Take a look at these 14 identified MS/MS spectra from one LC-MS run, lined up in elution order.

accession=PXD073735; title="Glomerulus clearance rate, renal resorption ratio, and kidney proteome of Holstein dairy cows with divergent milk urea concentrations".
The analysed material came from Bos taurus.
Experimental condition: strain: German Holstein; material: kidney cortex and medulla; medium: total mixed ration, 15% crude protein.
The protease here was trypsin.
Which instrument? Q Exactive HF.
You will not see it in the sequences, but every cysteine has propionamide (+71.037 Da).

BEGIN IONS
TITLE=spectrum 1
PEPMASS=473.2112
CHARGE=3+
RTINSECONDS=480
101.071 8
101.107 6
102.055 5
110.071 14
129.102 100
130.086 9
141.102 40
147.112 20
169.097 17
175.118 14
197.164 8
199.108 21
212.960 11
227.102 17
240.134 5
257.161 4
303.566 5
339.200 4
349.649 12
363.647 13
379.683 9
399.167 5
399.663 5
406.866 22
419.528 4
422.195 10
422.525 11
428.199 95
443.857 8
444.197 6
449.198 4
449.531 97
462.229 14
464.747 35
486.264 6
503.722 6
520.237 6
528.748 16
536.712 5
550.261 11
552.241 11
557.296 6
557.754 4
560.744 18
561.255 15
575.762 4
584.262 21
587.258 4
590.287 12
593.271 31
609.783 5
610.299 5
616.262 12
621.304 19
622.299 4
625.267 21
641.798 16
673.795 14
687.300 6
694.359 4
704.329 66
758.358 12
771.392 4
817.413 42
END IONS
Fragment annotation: 101.071 immonium Q, 101.107 immonium K, 102.055 immonium E, 110.071 immonium H, 129.102 y1-H2O, 130.086 y1-NH3, 141.102 a2, 147.112 y1, 169.097 b2, 257.161 y2-H2O, 379.683 y6++, 399.167 b7++, 449.531 y11+++, 486.264 y4-CH4SO, 503.722 y8++, 528.748 y9-CH4SO++, 550.261 y4, 552.241 y9-NH3++, 560.744 y9++, 593.271 y10-CH4SO++, 616.262 y10-H2O++, 621.304 y5, 625.267 y10++, 641.798 y11-CH4SO++, 673.795 y11++, 694.359 y6-CH4SO, 758.358 y6
Candidate peptides:
* APENTM[+15.9949]HAM[+15.9949]QQK [99%]
Elemental formula: C56H92N18O21S2
Error: -0.6 ppm
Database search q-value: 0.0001
Measured neutral mass: 1416.612 Da

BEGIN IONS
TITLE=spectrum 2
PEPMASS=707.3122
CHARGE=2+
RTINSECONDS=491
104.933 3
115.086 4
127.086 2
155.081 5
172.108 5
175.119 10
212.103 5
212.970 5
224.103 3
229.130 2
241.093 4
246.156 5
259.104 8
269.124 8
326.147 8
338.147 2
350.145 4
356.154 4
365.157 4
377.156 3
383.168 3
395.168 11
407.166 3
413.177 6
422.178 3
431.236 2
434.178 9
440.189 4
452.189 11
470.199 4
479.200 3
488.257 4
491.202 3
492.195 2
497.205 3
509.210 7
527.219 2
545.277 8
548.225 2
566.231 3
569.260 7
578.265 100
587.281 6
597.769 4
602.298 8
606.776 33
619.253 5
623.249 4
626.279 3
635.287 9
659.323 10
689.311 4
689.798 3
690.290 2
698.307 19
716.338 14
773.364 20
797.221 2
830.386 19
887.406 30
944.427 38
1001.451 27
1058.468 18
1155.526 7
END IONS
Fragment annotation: 127.086 int GP-CO, 155.081 int GP, 175.119 y1, 212.103 int GGP, 229.130 y2-NH3, 241.093 b4-H2O, 246.156 y2, 259.104 b4, 269.124 int GGGP, 326.147 int PGGGG, 338.147 b5-H2O, 356.154 b5, 383.168 int PGGGGG, 395.168 b6-H2O, 413.177 b6, 431.236 y5, 452.189 b7-H2O, 470.199 b7, 488.257 y6, 509.210 b8-H2O, 527.219 b8, 545.277 y7, 566.231 b9-H2O, 578.265 y17++, 602.298 y8, 606.776 y18++, 623.249 b10-H2O, 635.287 y19++, 659.323 y9, 698.307 p-H2O++, 716.338 y10, 773.364 y11, 830.386 y12, 887.406 y13, 944.427 y14, 1001.451 y15, 1058.468 y16, 1155.526 y17
Candidate peptides:
* SGGGPGGGGGGGGGGGGGAAR [99%]
Elemental formula: C52H84N24O23
Error: -3.0 ppm
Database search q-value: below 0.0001
Measured neutral mass: 1412.610 Da

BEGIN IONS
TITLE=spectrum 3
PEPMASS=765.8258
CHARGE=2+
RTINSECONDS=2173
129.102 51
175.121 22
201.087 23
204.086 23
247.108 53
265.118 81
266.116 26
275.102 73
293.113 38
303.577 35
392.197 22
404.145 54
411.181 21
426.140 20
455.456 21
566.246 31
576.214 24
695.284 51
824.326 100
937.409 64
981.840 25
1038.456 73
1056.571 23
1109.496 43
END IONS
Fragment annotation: 129.102 y1-H2O, 201.087 int EA, 265.118 a2, 275.102 b2-H2O, 293.113 b2, 392.197 y3, 404.145 b3-H2O, 566.246 y4, 695.284 y5, 824.326 y6, 937.409 y7, 1038.456 y8, 1109.496 y9
Candidate peptides:
* EYEATLEECCAK [99%]
Elemental formula: C63H99N15O25S2
Error: -0.5 ppm
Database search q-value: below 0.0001
Measured neutral mass: 1529.637 Da

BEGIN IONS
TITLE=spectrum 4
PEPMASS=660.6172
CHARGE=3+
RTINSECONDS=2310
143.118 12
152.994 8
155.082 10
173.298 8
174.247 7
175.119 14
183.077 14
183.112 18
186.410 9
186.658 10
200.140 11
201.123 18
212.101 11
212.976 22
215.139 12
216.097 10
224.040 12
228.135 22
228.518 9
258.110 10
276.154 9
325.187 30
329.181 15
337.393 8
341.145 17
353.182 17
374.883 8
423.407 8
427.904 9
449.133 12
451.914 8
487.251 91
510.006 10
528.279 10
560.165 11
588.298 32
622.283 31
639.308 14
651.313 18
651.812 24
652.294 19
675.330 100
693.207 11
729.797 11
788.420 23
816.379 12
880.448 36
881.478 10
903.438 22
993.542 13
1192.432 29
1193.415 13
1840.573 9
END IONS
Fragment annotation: 183.077 b2-H2O, 258.110 b3, 276.154 y2, 341.145 int PNE, 353.182 b4-H2O, 449.133 int EM[+15.9949]GD, 487.251 y4, 588.298 y5, 675.330 y6, 788.420 y7, 903.438 y8, 1192.432 b11
Candidate peptides:
* EAGIEM[+15.9949]GDEEDLSTPNEK [90%]
Elemental formula: C79H126N20O37S
Error: -0.8 ppm
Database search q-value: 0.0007
Measured neutral mass: 1978.830 Da

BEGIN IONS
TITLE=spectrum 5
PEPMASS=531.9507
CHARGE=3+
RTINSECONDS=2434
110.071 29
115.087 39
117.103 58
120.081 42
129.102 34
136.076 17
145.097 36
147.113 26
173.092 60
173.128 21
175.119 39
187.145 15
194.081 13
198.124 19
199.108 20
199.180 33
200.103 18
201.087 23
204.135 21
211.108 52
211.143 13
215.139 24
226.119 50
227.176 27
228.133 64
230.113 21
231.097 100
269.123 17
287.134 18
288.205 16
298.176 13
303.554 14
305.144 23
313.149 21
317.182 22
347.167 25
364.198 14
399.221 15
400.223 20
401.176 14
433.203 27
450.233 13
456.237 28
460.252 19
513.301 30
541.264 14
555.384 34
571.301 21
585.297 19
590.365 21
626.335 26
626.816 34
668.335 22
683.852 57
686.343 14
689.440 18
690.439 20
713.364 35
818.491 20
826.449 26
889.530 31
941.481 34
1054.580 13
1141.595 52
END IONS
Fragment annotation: 110.071 immonium H, 175.119 y1, 211.108 b2-NH3, 228.133 b2, 288.205 y2, 313.149 int PQS, 456.237 y12+++, 541.264 int PQSLD, 571.301 y10++, 626.335 y5, 626.816 y11-NH3++, 683.852 y12++, 713.364 y6, 826.449 y7, 941.481 y8, 1054.580 y9, 1141.595 y10
Candidate peptides:
* VQPQSLDLSHNSLR [99%]
Elemental formula: C67H112N22O23
Error: +2.0 ppm
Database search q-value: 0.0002
Measured neutral mass: 1592.830 Da

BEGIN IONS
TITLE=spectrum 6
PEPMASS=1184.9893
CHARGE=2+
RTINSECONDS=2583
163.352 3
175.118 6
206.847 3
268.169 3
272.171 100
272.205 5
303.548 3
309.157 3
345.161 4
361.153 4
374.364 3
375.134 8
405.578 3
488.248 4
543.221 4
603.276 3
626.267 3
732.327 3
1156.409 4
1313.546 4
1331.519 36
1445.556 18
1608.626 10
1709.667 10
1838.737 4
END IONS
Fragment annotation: 175.118 y1, 268.169 b3-H2O, 272.171 y2, 345.161 int VCA, 361.153 int SVC, 375.134 int CAE, 488.248 y4, 603.276 y5, 732.327 y6, 1331.519 y11, 1445.556 y12, 1608.626 y13, 1709.667 y14, 1838.737 y15
Candidate peptides:
* VSVCAETYNPDEEEEDTDPR [99%]
Elemental formula: C96H145N25O43S
Error: -0.4 ppm
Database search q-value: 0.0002
Measured neutral mass: 2367.964 Da

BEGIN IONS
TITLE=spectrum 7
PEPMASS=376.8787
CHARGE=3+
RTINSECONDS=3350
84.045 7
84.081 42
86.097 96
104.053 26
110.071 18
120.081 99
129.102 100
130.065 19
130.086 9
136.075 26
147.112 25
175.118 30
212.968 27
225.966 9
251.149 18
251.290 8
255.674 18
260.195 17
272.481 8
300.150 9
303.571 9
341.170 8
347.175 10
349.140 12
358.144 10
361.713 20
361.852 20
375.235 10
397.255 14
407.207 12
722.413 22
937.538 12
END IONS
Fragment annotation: 84.081 immonium K-NH3, 86.097 immonium L/I, 104.053 immonium M, 110.071 immonium H, 120.081 immonium F, 129.102 y1-H2O, 130.086 y1-NH3, 147.112 y1, 251.149 int LH, 255.674 y4++, 260.195 y2, 361.713 y6++, 397.255 y3, 407.207 b3, 722.413 y6
Candidate peptides:
* FKMPDLHLK [99%]
Elemental formula: C53H85N13O12S
Error: -1.7 ppm
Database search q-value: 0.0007
Measured neutral mass: 1127.614 Da

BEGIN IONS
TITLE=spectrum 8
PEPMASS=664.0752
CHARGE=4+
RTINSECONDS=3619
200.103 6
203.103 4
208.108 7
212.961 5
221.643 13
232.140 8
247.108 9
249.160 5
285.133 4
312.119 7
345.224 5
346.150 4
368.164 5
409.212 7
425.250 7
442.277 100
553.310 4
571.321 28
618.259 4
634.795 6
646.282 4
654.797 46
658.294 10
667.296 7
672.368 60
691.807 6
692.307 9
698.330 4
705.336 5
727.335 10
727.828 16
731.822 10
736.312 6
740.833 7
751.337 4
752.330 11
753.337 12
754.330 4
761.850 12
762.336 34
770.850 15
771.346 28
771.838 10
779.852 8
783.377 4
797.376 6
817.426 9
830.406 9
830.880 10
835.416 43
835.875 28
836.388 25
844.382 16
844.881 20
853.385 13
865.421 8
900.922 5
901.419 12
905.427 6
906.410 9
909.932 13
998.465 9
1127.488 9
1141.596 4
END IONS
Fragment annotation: 208.108 b2-H2O, 221.643 y4++, 232.140 y2, 285.133 int HF, 345.224 y3, 346.150 b3-NH3, 368.164 b7-H2O++, 409.212 y7-H2O++, 425.250 y4-NH3, 442.277 y4, 553.310 y5-H2O, 571.321 y5, 634.795 b12-NH3++, 672.368 y6, 691.807 b13-H2O++, 692.307 b13-NH3++, 727.335 b14-H2O++, 727.828 b14-NH3++, 736.312 b7-NH3, 753.337 b7, 770.850 b15-H2O++, 771.346 b15-NH3++, 779.852 b15++, 817.426 y7-H2O, 844.382 b16-H2O++, 844.881 b16-NH3++, 853.385 b16++, 900.922 b17-H2O++, 901.419 b17-NH3++, 905.427 b9-H2O, 906.410 b9-NH3, 909.932 b17++
Candidate peptides:
* QPHFGGEVAPHQDASFLYTEPLGR [90%]
Elemental formula: C120H173N33O36
Error: -0.2 ppm
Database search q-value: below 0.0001
Measured neutral mass: 2652.272 Da

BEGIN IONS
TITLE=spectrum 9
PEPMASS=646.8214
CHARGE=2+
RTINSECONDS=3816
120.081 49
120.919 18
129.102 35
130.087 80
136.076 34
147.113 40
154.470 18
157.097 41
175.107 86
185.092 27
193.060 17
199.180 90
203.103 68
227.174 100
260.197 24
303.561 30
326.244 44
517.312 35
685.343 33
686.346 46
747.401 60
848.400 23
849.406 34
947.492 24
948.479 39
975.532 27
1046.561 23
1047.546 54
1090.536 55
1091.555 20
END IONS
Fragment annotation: 129.102 y1-H2O, 130.087 y1-NH3, 147.113 y1, 175.107 a2, 185.092 b2-H2O, 203.103 b2, 260.197 y2, 517.312 y4, 747.401 y6, 975.532 y8, 1090.536 y9
Candidate peptides:
* TTDDLTEAWLK [99%]
Elemental formula: C57H89N13O21
Error: -1.0 ppm
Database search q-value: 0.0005
Measured neutral mass: 1291.628 Da

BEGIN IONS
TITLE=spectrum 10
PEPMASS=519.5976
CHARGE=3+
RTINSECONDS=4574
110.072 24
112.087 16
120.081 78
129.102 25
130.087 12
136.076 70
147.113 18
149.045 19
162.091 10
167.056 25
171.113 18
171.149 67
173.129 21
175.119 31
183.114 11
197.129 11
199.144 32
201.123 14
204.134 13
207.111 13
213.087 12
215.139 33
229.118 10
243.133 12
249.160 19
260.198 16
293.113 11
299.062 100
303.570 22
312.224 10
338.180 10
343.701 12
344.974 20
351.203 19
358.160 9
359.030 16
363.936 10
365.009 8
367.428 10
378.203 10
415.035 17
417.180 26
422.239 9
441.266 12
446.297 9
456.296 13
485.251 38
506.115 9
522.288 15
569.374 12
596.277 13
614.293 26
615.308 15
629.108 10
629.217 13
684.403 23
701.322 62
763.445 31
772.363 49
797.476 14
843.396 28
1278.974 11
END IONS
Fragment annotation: 112.087 immonium R-NH3, 120.081 immonium F, 136.076 immonium Y, 171.149 a2, 175.119 y1, 199.144 b2, 243.133 y3++, 312.224 b3, 338.180 y2, 417.180 int IGMD, 485.251 y3, 596.277 y4-H2O, 614.293 y4, 615.308 b6, 701.322 y5, 772.363 y6, 843.396 y7
Candidate peptides:
* VVIGMDVAASEFYR [99%]
Elemental formula: C70H109N17O21S
Error: +0.3 ppm
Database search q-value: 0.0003
Measured neutral mass: 1555.771 Da

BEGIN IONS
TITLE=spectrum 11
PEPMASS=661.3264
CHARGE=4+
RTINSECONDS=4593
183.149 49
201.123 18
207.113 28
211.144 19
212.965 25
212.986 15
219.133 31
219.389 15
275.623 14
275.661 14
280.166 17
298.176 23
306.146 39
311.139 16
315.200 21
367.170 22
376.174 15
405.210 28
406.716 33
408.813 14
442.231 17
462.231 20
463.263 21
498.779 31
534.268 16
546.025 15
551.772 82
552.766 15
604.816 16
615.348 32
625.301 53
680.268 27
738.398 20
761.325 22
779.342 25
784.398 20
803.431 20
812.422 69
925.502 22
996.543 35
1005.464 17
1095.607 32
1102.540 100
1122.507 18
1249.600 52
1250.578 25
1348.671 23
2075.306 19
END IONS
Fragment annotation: 280.166 int TVP-H2O, 298.176 int TVP, 306.146 int SFA, 405.210 int SFAV, 551.772 y10++, 615.348 int PISFAV, 625.301 y11++, 680.268 b7, 761.325 b8-H2O, 779.342 b8, 803.431 y7, 1102.540 y10, 1249.600 y11, 1348.671 y12
Candidate peptides:
* GLGM[+15.9949]GM[+15.9949]TVPISFAVFPSDDGDLQKK [90%]
Elemental formula: C116H184N28O38S2
Error: -0.1 ppm
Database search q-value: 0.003
Measured neutral mass: 2641.276 Da
Another precursor seems to contribute: GGRVEIEAIAVQGPLTTASL [z=3] - 219.133 y2, 812.422 b8, 925.502 b9, 996.543 b10, 1095.607 b11

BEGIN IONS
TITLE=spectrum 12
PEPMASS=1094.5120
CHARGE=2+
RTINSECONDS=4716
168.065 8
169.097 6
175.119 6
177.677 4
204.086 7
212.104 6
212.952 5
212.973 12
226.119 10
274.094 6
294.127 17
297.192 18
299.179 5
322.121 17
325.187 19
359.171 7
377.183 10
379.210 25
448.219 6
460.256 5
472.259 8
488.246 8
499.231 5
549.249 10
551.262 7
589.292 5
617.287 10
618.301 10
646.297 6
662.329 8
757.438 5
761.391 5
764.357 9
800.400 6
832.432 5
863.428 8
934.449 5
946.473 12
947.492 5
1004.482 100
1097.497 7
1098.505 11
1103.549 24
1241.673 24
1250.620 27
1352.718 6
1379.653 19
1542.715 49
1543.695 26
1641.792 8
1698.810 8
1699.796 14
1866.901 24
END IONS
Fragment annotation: 169.097 int PA, 175.119 y1, 226.119 int PAG, 294.127 a2, 322.121 b2, 325.187 int PAGV, 379.210 y3, 551.262 y5, 646.297 b6, 1004.482 y9, 1103.549 y10, 1250.620 y11, 1379.653 y12, 1542.715 y13, 1641.792 y14, 1698.810 y15, 1866.901 y17
Candidate peptides:
* FCPAGVYEFVPVEQGDGFR [99%]
Elemental formula: C101H142N24O29S
Error: -0.0 ppm
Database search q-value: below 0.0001
Measured neutral mass: 2187.009 Da
Another precursor seems to contribute: ASAFALQEQPVVNAVIDDATK [z=2] - 377.183 b4, 448.219 b5, 549.249 y5, 1241.673 y12

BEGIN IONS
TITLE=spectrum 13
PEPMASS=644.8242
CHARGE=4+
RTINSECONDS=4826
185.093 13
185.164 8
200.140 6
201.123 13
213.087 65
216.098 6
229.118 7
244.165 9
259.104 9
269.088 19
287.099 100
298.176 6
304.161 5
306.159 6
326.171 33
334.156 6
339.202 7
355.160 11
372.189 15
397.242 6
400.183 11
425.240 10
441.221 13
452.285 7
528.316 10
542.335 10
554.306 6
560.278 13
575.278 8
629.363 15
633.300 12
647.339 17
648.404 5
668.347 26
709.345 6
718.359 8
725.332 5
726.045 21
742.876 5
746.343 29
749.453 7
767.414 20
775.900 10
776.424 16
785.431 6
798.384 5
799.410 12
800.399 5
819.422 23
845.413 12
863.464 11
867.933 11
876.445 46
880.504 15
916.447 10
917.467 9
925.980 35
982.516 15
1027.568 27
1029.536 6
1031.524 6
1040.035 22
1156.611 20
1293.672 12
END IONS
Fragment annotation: 244.165 y2, 528.316 y5, 629.363 y6, 633.300 b11++, 647.339 y12-H2O++, 709.345 b13-H2O++, 718.359 b13++, 775.900 y14-H2O++, 776.424 y7, 863.464 y8, 1293.672 y12-H2O
Candidate peptides:
* TPGTWNHITEQIGMFSFTGLNPK [90%]
Elemental formula: C117H174N30O34S
Error: +5.7 ppm
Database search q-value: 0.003
Measured neutral mass: 2575.268 Da
Another precursor seems to contribute: DGNLPDIVNSGSLHEFLVNLHER [z=4] - 287.099 b3, 304.161 y2, 400.183 b4, 441.221 y3, 554.306 y4, 668.347 y5, 767.414 y6, 880.504 y7, 1027.568 y8, 1156.611 y9

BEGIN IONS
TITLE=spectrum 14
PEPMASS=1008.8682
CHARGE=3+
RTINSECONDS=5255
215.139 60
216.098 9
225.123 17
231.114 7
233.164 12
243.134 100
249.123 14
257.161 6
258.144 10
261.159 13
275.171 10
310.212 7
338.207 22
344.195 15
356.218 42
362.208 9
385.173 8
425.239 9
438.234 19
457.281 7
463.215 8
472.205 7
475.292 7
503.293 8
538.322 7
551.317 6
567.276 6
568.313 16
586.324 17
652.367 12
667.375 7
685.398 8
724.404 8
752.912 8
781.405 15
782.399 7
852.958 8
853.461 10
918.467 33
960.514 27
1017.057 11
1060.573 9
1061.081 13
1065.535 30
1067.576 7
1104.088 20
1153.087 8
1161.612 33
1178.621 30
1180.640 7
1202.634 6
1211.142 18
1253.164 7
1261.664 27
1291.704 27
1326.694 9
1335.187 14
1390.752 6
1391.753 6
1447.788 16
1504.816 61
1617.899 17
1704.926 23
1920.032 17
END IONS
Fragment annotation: 215.139 a2, 216.098 int SQ, 225.123 b2-H2O, 231.114 int FT-H2O, 233.164 int LF-CO, 243.134 b2, 249.123 int FT, 257.161 y2-H2O, 258.144 y2-NH3, 261.159 int LF, 275.171 y2, 338.207 b3-H2O, 344.195 int LFT-H2O, 356.218 b3, 362.208 int LFT, 438.234 y3, 463.215 int FTVD, 475.292 a4, 503.293 b4, 551.317 y4, 586.324 b5-H2O, 652.367 y5, 685.398 b6-H2O, 724.404 y12++, 752.912 y13++, 781.405 y6, 852.958 y15++, 853.461 y15++ isotope, 918.467 y7, 960.514 y17++, 1017.057 y18++, 1060.573 y19++, 1061.081 y19++ isotope, 1065.535 y8, 1104.088 y20++, 1153.087 y21-NH3++, 1161.612 y21++, 1178.621 y9, 1202.634 y22-NH3++, 1211.142 y22++, 1261.664 y23++, 1291.704 y10, 1326.694 y24-NH3++, 1335.187 y24++, 1447.788 y12, 1504.816 y13, 1617.899 y14, 1704.926 y15, 1920.032 y17
Candidate peptides:
* ELLFTVDSSISQSIGGVILFHETLYQK [99%]
Elemental formula: C139H218N32O43
Error: -0.9 ppm
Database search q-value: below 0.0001
Measured neutral mass: 3023.583 Da